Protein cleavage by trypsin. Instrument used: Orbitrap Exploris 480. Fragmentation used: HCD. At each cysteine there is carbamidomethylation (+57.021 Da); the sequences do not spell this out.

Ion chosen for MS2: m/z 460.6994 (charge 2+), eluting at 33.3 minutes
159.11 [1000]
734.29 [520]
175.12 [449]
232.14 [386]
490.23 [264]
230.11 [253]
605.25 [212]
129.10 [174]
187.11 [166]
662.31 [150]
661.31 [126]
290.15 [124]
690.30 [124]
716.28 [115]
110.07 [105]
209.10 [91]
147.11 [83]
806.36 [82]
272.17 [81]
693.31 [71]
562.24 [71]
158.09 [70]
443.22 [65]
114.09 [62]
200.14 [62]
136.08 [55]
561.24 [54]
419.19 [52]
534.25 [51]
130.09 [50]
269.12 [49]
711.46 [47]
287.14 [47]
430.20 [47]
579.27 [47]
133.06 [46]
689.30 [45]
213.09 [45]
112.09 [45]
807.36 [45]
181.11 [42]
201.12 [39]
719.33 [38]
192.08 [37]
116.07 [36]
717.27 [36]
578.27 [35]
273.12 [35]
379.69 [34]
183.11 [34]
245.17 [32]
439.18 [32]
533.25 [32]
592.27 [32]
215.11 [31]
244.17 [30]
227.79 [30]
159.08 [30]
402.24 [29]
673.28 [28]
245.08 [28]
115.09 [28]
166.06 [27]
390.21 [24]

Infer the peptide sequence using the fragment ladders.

The precursor sits at m/z 460.6994 with charge 2+, so the neutral mass is 919.384 Da.

y ladder as read from the C-terminus, with water plus a proton (19.018) as the base:
y1 175.12: +156.10 = R
y2 290.15: +115.03 = D
y3 419.19: +129.04 = E
y4 490.23: +71.04 = A
y5 605.25: +115.02 = D
y6 734.29: +129.04 = E
MH+ exceeds the last y ion by 186.10, corresponding to a gap, perhaps S + V

Partial sequence: (186.10 Da)EDAEDR.

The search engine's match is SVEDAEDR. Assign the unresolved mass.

SV accounts for the 186.10 gap (calc. 186.100).
The whole peptide comes to 919.388 Da, against 919.384 measured.

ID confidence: 99%
Annotation: 112.09: immonium R-NH3, 158.09: y1-NH3, 159.11: a2, 175.12: y1, 187.11: b2, 245.08: int ED, 273.12: y2-NH3, 290.15: y2, 419.19: y3, 490.23: y4, 605.25: y5, 716.28: y6-H2O, 717.27: y6-NH3, 734.29: y6